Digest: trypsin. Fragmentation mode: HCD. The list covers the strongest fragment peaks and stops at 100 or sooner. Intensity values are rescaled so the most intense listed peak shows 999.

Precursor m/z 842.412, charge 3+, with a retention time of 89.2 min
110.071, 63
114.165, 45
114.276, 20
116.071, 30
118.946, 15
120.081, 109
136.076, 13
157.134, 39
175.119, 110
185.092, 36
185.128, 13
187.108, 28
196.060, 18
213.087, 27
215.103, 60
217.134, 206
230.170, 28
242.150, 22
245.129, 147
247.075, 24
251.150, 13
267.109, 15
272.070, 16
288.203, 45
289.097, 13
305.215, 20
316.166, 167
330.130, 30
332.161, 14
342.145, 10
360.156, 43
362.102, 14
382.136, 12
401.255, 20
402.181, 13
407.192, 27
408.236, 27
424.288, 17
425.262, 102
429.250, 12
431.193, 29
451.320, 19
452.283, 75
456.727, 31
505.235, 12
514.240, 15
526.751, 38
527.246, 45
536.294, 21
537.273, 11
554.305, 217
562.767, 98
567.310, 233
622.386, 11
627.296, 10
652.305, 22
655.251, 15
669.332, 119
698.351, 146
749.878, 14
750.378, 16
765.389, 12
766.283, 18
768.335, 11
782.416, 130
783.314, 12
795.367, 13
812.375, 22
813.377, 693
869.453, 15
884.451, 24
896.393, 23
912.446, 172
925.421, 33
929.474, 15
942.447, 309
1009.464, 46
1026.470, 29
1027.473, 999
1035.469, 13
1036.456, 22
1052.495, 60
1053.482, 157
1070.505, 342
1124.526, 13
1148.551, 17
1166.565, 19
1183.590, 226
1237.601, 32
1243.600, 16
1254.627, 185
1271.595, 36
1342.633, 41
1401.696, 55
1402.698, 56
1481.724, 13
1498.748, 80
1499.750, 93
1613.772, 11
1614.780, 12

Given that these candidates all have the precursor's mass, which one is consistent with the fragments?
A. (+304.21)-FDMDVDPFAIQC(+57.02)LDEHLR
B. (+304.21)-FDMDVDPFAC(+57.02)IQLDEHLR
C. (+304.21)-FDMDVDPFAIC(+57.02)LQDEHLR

Option: A; peptide: (+304.21)-FDMDVDPFAIQC(+57.02)LDEHLR. The b and y ion matches total 23 for A, 21 for B and 21 for C.

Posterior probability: 0.99
Peaks accounted for: y(1) = 175.119, y(2) = 288.203, y(3) = 425.262, y(4) = 554.305, y(5) = 669.332, y(6) = 782.416, y(7) = 942.447, y(8) = 1070.505, y(9) = 1183.590, y(10) = 1254.627, y(11) = 1401.696, y(12) = 1498.748, y(12)^2 = 749.878, y(13) = 1613.772, b(1) = 452.283, b(2) = 567.310, b(3) = 698.351, b(4) = 813.377, b(5) = 912.446, b(6) = 1027.473, b(7) = 1124.526, b(8) = 1271.595, b(9) = 1342.633, y(3)-17 = 408.236, y(4)-18 = 536.294, y(4)-17 = 537.273, y(5)-17 = 652.305, y(6)-17 = 765.389, y(7)-17 = 925.421, y(8)-18 = 1052.495, y(8)-17 = 1053.482, y(8)-18^2 = 526.751, y(8)-17^2 = 527.246, y(9)-17 = 1166.565, y(10)-17 = 1237.601, y(12)-17 = 1481.724, b(4)-18 = 795.367, b(6)-18 = 1009.464, a(1) = 424.288, a(5) = 884.451, a(8) = 1243.600, internal-AI-28 = 157.134, internal-DP-28 = 185.092, internal-AI = 185.128, internal-DV-28 = 187.108, internal-DP = 213.087, internal-DV = 215.103, internal-PF-28 = 217.134, internal-IQ = 242.150, internal-PF = 245.129, internal-DM = 247.075, internal-HL = 251.150, internal-EH = 267.109, internal-QC(+57.02) = 289.097, internal-PFA = 316.166, internal-DVD = 330.130, internal-DPF = 360.156, internal-DMD = 362.102, internal-DEH = 382.136, internal-IQC(+57.02) = 402.181, internal-PFAI = 429.250, internal-DPFA = 431.193, imm. H = 110.071, imm. F = 120.081, tag ion = 305.215, y(12)^2 M+1 = 750.378, y(11) M+1 = 1402.698, y(12) M+1 = 1499.750, y(13) M+1 = 1614.780